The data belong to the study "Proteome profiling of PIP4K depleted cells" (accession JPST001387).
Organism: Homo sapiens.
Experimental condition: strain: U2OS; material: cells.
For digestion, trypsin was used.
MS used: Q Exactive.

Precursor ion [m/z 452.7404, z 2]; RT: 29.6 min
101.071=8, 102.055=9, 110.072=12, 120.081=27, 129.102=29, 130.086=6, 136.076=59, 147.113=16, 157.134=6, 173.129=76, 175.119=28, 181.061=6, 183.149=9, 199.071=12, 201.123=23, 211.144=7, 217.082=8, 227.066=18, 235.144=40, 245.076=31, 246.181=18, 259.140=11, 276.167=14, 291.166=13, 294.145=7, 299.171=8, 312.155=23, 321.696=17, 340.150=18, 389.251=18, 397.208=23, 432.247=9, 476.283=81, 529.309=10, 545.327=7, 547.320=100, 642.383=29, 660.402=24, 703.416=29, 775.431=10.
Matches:
1) EDIASLTR - 0.98
Molecular formula: C37H65N11O15
Backbone bonds with an ion: 7 of 7
From protein: MORF4 family-associated protein 1 (MRFAP1, Q9Y605)
Annotated peaks: y5 at 547.320; y4 at 476.283; internal SL-CO at 173.129; b2 at 245.076; y1 at 175.119; y6 at 660.402; internal SL at 201.123; b2-H2O at 227.066; b3-H2O at 340.150; y3 at 389.251; y2 at 276.167; y2-NH3 at 259.140; y5-H2O at 529.309; y7 at 775.431; a1 at 102.055; a2 at 217.082